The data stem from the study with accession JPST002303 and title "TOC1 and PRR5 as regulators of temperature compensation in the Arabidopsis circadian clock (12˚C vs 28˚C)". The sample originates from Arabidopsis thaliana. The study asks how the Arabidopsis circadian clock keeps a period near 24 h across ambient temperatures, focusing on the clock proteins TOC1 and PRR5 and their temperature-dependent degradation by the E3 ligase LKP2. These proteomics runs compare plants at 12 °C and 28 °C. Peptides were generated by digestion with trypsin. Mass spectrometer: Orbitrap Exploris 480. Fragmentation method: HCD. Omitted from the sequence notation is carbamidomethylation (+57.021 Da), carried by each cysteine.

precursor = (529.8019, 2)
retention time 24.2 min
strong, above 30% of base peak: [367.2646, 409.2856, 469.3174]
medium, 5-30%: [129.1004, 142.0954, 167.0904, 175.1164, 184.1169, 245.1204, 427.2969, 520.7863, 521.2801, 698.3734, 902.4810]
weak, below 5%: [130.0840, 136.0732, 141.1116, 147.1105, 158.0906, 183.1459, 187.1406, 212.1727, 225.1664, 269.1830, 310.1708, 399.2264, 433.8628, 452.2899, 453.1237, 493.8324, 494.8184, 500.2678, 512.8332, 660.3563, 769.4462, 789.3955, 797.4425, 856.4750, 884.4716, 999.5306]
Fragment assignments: 175.12 -> y1, 660.36 -> y6, 789.40 -> y7, 902.48 -> y8, 698.37 -> b6, 797.44 -> b7, 399.23 -> b7^2, 884.47 -> b8, 158.09 -> y1-NH3, 245.12 -> y2-NH3, 769.45 -> a7, 856.48 -> a8, 520.79 -> precursor-H2O^2, 521.28 -> precursor-NH3^2
Top hit: RLEELGVSR
Assignment confidence: firm, 99%
Formula: C44H79N15O15
Monoisotopic mass: 1057.5880 Da
Error: +1.2 ppm
Explained intensity: 22%
Bonds covered: 6 of 8
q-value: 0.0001
Observed mass: 1057.589 Da
Residues whose order the peaks leave open: E4-G6